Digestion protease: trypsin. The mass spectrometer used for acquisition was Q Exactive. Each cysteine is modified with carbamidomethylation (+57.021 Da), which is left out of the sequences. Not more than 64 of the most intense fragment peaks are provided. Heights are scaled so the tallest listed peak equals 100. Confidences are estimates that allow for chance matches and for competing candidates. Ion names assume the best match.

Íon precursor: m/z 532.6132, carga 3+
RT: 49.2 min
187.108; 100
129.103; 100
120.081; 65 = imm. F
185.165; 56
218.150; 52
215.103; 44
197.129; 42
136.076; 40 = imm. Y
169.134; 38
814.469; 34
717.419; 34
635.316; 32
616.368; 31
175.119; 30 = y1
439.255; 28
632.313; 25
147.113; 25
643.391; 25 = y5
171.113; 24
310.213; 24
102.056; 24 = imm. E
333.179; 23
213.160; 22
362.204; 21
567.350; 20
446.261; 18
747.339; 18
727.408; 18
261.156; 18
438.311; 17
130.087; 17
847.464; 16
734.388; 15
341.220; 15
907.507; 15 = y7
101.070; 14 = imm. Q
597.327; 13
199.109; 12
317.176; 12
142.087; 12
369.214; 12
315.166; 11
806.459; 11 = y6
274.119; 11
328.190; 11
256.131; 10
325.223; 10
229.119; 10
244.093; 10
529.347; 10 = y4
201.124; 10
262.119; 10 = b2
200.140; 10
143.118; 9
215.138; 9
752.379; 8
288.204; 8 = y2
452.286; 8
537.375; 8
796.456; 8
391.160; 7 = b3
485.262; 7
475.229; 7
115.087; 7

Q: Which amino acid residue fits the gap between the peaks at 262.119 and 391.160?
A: A gap of 129.041 fits glutamate (E), residue mass 129.043.

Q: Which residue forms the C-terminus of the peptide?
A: Arginine, written R.

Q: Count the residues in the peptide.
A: 13 residues long.

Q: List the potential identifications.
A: FNEAVQTYNLQIR - 0.99
Another precursor seems to contribute: IVKPVLEPTGLLDAK, charge 3, m/z 531.66; its peaks: 147.113 is y1; 213.160 is b2; 218.150 is y2; 333.179 is y3; 438.311 is b4; 446.261 is y4; 537.375 is b5; 616.368 is y6; 717.419 is y7; 814.469 is y8